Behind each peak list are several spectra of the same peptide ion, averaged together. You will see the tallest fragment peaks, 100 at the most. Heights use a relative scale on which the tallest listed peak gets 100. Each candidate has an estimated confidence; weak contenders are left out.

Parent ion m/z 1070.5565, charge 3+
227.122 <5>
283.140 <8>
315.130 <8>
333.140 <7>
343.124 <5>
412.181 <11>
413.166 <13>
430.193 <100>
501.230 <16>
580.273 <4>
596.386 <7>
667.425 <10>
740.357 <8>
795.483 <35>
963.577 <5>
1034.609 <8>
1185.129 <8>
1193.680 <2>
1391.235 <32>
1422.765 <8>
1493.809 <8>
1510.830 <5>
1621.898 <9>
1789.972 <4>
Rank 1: VRNLLAQPAAGTTEAKPAPAPQADTPAAAPQGE, probability 0.90
Theoretical neutral mass: 3208.6477 Da
Explained intensity: 84%
Cleavages seen: 13 of 32
Matched peaks: {"y4": 430.193, "b7": 795.483, "y5": 501.230, "y4-NH3": 413.166, "y4-H2O": 412.181, "b6": 667.425, "b16": 1621.898, "b10": 1034.609, "b24²⁺": 1185.129, "b15": 1493.809, "y3-H2O": 315.130, "y8": 740.357, "int(PQG)": 283.140, "b14": 1422.765, "y3": 333.140, "b5": 596.386, "b9": 963.577, "int(PAPQAD)": 580.273}

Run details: The sample derives from Escherichia coli. Which fragmentation method? HCD.